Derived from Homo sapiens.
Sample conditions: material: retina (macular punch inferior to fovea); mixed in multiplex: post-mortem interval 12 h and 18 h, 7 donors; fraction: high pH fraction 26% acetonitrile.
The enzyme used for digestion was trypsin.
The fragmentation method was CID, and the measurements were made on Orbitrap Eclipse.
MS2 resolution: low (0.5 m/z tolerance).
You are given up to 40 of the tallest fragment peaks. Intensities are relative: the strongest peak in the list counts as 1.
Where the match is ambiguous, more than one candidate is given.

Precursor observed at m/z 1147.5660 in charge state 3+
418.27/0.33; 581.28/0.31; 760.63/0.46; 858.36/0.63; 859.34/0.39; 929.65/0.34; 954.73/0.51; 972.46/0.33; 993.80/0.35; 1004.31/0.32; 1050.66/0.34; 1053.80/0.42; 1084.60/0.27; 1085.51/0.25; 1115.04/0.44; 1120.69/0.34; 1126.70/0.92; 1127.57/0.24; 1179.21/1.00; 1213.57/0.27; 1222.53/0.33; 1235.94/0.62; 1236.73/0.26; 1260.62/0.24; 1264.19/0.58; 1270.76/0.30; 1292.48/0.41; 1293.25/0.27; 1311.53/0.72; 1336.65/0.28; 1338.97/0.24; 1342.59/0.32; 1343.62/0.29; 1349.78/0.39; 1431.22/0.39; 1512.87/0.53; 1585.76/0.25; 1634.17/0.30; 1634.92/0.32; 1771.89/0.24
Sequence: (+304.21)-LAQM(+15.99)C(+47.98)GLHIVVHADELEELINYYQDR - 85%
Modified residues: a TMTpro tag on the N-terminus, oxidation on M4 and trioxidation on C5; Calculated monoisotopic mass: 3439.6713 Da; Intensity explained: 51%; Cleavages seen: 14 of 25; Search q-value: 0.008; From protein: Clathrin heavy chain 1 (CLTC, Q00610); Species: Homo sapiens; Measured neutral mass: 3439.676 Da
Peak assignments: 418.27 (b1 or y3) | 581.28 (y4) | 858.36 (y6) | 859.34 (y6 13C) | 954.73 (y15 2+) | 972.46 (b6) | 993.80 (b15 2+) | 1004.31 (y16 2+) | 1053.80 (y17 2+) | 1084.60 (y8) | 1115.04 (b17 2+) | 1179.21 (b18 2+) | 1213.57 (y9) | 1222.53 (b8) | 1235.94 (b19 2+) | 1292.48 (b20 2+) | 1338.97 (y22 2+) | 1342.59 (y10) | 1343.62 (y10 13C) | 1634.17 (b25 2+)